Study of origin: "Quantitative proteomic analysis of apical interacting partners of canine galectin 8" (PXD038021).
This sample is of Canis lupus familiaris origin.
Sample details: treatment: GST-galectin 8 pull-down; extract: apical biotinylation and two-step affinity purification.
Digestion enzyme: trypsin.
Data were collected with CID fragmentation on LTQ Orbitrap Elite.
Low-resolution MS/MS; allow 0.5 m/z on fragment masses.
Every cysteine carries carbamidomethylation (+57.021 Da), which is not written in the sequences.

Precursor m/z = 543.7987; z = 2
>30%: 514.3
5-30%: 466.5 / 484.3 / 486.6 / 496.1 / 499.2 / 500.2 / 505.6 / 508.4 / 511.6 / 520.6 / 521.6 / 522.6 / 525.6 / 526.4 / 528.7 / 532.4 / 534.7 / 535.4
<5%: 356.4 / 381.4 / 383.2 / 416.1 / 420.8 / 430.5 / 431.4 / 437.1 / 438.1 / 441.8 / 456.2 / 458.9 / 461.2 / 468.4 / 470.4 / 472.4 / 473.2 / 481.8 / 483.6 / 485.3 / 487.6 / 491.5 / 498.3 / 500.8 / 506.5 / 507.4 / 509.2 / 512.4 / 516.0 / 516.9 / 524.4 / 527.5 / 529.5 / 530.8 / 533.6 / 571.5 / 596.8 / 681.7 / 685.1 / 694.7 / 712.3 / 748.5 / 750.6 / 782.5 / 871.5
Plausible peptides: unassigned
Precursor neutral mass: 1085.583 Da